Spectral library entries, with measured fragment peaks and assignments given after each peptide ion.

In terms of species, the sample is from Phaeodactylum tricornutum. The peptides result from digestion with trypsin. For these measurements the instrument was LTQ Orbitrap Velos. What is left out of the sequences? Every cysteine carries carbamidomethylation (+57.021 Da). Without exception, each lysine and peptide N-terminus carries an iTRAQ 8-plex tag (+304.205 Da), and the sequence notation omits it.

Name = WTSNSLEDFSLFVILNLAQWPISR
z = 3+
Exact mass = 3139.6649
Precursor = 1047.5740
| m/e | Abundance | Annotation |
| ----- | ----- | ----- |
| 472.288 | 1.00 | y4 |
| 1084.591 | 0.74 | y9 |
| 857.463 | 0.73 | y7 |
| 1197.674 | 0.62 | y10 |
| 658.367 | 0.60 | y5 |
| 727.347 | 0.58 |  |
| 1237.599 | 0.56 | b8 |
| 1453.686 | 0.47 | b10-H2O |
| 736.354 | 0.43 |  |
| 783.888 | 0.39 |  |
| 1310.761 | 0.39 | y11 |
| 1122.571 | 0.37 | b7 |
| 993.528 | 0.35 | b6 |
| 786.424 | 0.33 | y6 |
| 491.289 | 0.33 | b1 |
| 619.303 | 0.32 |  |
| 1335.699 | 0.25 |  |
| 1410.825 | 0.23 | y12 M+1 |
| 970.548 | 0.23 | y8 |
| 332.124 | 0.22 |  |
| 1471.698 | 0.21 | b10 |
| 1143.114 | 0.20 |  |
| 692.838 | 0.20 |  |
| 175.119 | 0.19 | y1 |
| 1409.822 | 0.19 | y12 |
| 866.431 | 0.19 |  |
| 262.151 | 0.19 | y2 |
| 561.788 | 0.18 |  |
| 793.410 | 0.17 | b4 |
| 1557.902 | 0.17 | y13 M+1 |
| 880.447 | 0.17 | b5 |
| 1384.654 | 0.16 | b9 |
| 455.261 | 0.14 | y4-NH3 |
| 1584.792 | 0.13 | b11 |
| 1335.203 | 0.12 |  |
| 341.218 | 0.12 | int(ILN) |
| 1095.554 | 0.12 |  |
| 592.336 | 0.11 | b2 |
| 1556.899 | 0.11 | y13 |
| 228.135 | 0.10 | y4-NH3 2+ |
END
P(correct): 0.90

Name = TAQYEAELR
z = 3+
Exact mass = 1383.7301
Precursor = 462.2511
| m/e | Abundance | Annotation |
| ----- | ----- | ----- |
| 162.095 | 1.00 |  |
| 158.081 | 0.96 |  |
| 161.111 | 0.74 |  |
| 244.173 | 0.64 |  |
| 136.076 | 0.56 | Y immonium |
| 160.088 | 0.50 |  |
| 780.387 | 0.48 | y6 |
| 488.282 | 0.39 | y4 |
| 617.325 | 0.38 | y5 |
| 157.097 | 0.36 |  |
| 605.352 | 0.35 | b3 |
| 175.119 | 0.34 | y1 |
| 547.331 | 0.29 |  |
| 388.246 | 0.29 |  |
| 159.104 | 0.28 |  |
| 188.111 | 0.28 |  |
| 477.293 | 0.27 | b2 |
| 406.256 | 0.24 | b1 |
| 153.108 | 0.24 |  |
| 283.147 | 0.23 |  |
| 219.194 | 0.23 |  |
| 288.203 | 0.23 | y2 |
| 305.209 | 0.22 |  |
| 322.234 | 0.22 |  |
| 323.216 | 0.21 |  |
| 242.167 | 0.19 |  |
| 147.047 | 0.17 |  |
| 762.425 | 0.15 |  |
| 101.071 | 0.14 | Q immonium |
| 221.194 | 0.13 |  |
| 439.755 | 0.13 |  |
| 891.424 | 0.13 | y7-NH3 |
| 201.184 | 0.13 |  |
| 451.317 | 0.11 |  |
| 110.071 | 0.11 |  |
| 145.102 | 0.09 |  |
| 394.296 | 0.09 |  |
| 362.231 | 0.09 |  |
| 271.176 | 0.09 | y2-NH3 |
| 417.246 | 0.09 | y3 |
END
P(correct): 0.99

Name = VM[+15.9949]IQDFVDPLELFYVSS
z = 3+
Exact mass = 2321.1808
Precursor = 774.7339
| m/e | Abundance | Annotation |
| ----- | ----- | ----- |
| 1268.649 | 1.00 | b8 |
| 907.480 | 0.99 | b5 |
| 136.076 | 0.79 | Y immonium |
| 404.277 | 0.74 | b1 |
| 340.186 | 0.72 | int(PLE) |
| 551.313 | 0.70 | b2 |
| 1153.616 | 0.58 | b7 |
| 683.350 | 0.55 |  |
| 1054.553 | 0.51 | b6 |
| 219.194 | 0.43 |  |
| 193.082 | 0.42 | y2 |
| 455.218 | 0.40 | y4 |
| 664.402 | 0.39 | b3 |
| 451.316 | 0.38 |  |
| 305.207 | 0.38 |  |
| 792.465 | 0.34 | b4 |
| 259.093 | 0.34 |  |
| 201.184 | 0.33 |  |
| 276.160 | 0.33 |  |
| 175.119 | 0.31 |  |
| 418.292 | 0.31 |  |
| 453.273 | 0.31 | int(PLEL) |
| 203.183 | 0.29 |  |
| 183.149 | 0.29 | int(PL-CO) |
| 211.144 | 0.27 | int(PL) |
| 400.224 | 0.26 |  |
| 568.303 | 0.25 |  |
| 411.191 | 0.23 |  |
| 221.194 | 0.23 |  |
| 878.419 | 0.21 |  |
| 326.175 | 0.21 |  |
| 454.244 | 0.21 |  |
| 843.479 | 0.20 |  |
| 634.826 | 0.20 |  |
| 715.357 | 0.19 | y6 |
| 129.101 | 0.18 |  |
| 157.098 | 0.18 |  |
| 235.107 | 0.17 |  |
| 175.070 | 0.17 | y2-H2O |
| 891.148 | 0.16 |  |
END
P(correct): 0.99

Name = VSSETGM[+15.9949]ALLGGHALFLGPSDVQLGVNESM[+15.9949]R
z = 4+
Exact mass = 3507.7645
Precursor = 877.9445
| m/e | Abundance | Annotation |
| ----- | ----- | ----- |
| 808.359 | 1.00 | y7 |
| 1003.040 | 0.77 | b17 2+ |
| 1181.101 | 0.63 | b21 2+ |
| 946.495 | 0.57 | b16 2+ |
| 1031.548 | 0.53 | b18 2+ |
| 921.444 | 0.48 | y8 |
| 872.964 | 0.47 | b15 2+ |
| 1049.501 | 0.33 | y9 |
| 1230.636 | 0.29 | b22 2+ |
| 744.361 | 0.27 | y7-CH4SO |
| 652.271 | 0.24 | y5 |
| 357.141 | 0.22 | int(GPSD) |
| 872.721 | 0.19 |  |
| 816.418 | 0.19 | b14 2+ |
| 751.341 | 0.17 | y6 |
| 404.278 | 0.16 | b1 |
| 1294.658 | 0.14 | b23 2+ |
| 506.749 | 0.13 |  |
| 300.118 | 0.12 | int(PSD) |
| 857.446 | 0.11 | y8-CH4SO |
| 901.144 | 0.11 |  |
| 542.266 | 0.10 |  |
| 1002.538 | 0.10 |  |
| 985.503 | 0.09 | y9-CH4SO |
| 101.071 | 0.09 | Q immonium |
| 461.228 | 0.09 | y8 2+ |
| 1123.581 | 0.09 | b20 2+ |
| 862.488 | 0.09 |  |
| 339.131 | 0.08 |  |
| 1083.538 | 0.08 | b8 |
| 516.246 | 0.08 | y9-H2O 2+ |
| 1067.566 | 0.08 |  |
| 538.232 | 0.07 | y4 |
| 932.996 | 0.07 |  |
| 1349.770 | 0.07 |  |
| 588.275 | 0.07 | y5-CH4SO |
| 409.185 | 0.07 | y3 |
| 872.454 | 0.07 |  |
| 920.148 | 0.06 |  |
| 1216.643 | 0.06 |  |
END
P(correct): 0.99

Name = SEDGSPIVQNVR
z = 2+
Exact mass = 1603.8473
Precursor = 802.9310
| m/e | Abundance | Annotation |
| ----- | ----- | ----- |
| 969.549 | 1.00 | y9 |
| 1300.650 | 0.94 |  |
| 175.119 | 0.56 | y1 |
| 825.494 | 0.43 | y7 |
| 161.111 | 0.33 |  |
| 201.184 | 0.30 |  |
| 780.365 | 0.28 | b5 |
| 636.311 | 0.25 | b3 |
| 205.190 | 0.23 |  |
| 392.241 | 0.23 | b1 |
| 1084.577 | 0.22 | y10 |
| 990.499 | 0.21 | b7 |
| 157.097 | 0.18 |  |
| 163.098 | 0.18 |  |
| 159.104 | 0.18 |  |
| 762.352 | 0.17 | b5-H2O |
| 203.183 | 0.17 |  |
| 371.204 | 0.17 | y3-NH3 |
| 615.358 | 0.16 | y5 |
| 516.290 | 0.16 | y4 |
| 183.149 | 0.15 | int(PI-CO) |
| 211.144 | 0.15 | int(PI) |
| 162.094 | 0.15 |  |
| 219.195 | 0.15 |  |
| 1213.611 | 0.14 | y11 |
| 342.178 | 0.14 | int(VQN) |
| 374.231 | 0.13 |  |
| 1456.731 | 0.12 |  |
| 388.230 | 0.11 | y3 |
| 521.285 | 0.11 | b2 |
| 223.201 | 0.11 |  |
| 274.187 | 0.10 | y2 |
| 693.333 | 0.10 | b4 |
| 1458.755 | 0.10 |  |
| 158.083 | 0.10 |  |
| 752.370 | 0.10 | a5 |
| 912.524 | 0.10 | y8 |
| 1460.753 | 0.10 |  |
| 1282.631 | 0.10 |  |
| 310.213 | 0.10 | int(PIV) |
END
P(correct): 0.99

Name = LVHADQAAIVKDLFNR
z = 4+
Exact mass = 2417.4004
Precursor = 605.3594
| m/e | Abundance | Annotation |
| ----- | ----- | ----- |
| 327.714 | 1.00 | b3 2+ |
| 517.361 | 0.87 | b2 |
| 882.997 | 0.70 | y13 2+ |
| 420.746 | 0.70 | b5 2+ |
| 110.071 | 0.66 | H immonium |
| 847.477 | 0.61 | y12 2+ |
| 601.350 | 0.53 | precursor-NH3 4+ M+1 |
| 601.101 | 0.50 | precursor-NH3 4+ |
| 725.936 | 0.50 | y10 2+ |
| 484.776 | 0.48 | b6 2+ |
| 555.813 | 0.47 | b8 2+ |
| 690.417 | 0.46 | y9 2+ |
| 520.293 | 0.43 | b7 2+ |
| 418.293 | 0.41 | b1 |
| 363.232 | 0.36 | b4 2+ |
| 789.964 | 0.35 | y11 2+ |
| 502.263 | 0.32 |  |
| 549.316 | 0.31 | y4 |
| 634.687 | 0.28 | y14 3+ |
| 654.899 | 0.26 | y8 2+ |
| 598.357 | 0.26 | y7 2+ |
| 451.317 | 0.25 |  |
| 705.406 | 0.23 |  |
| 356.221 | 0.21 |  |
| 711.429 | 0.19 |  |
| 624.372 | 0.18 | b12 3+ M+1 |
| 600.858 | 0.18 | precursor-H2O 4+ |
| 219.194 | 0.16 |  |
| 612.354 | 0.15 | b9 2+ |
| 175.119 | 0.15 | y1 |
| 624.036 | 0.14 | b12 3+ |
| 664.342 | 0.14 | y5 |
| 429.259 | 0.14 |  |
| 221.194 | 0.13 |  |
| 470.777 | 0.12 |  |
| 305.206 | 0.12 |  |
| 654.425 | 0.12 | b3 |
| 752.760 | 0.12 |  |
| 758.435 | 0.11 |  |
| 781.448 | 0.11 | y11-NH3 2+ |
END
P(correct): 0.99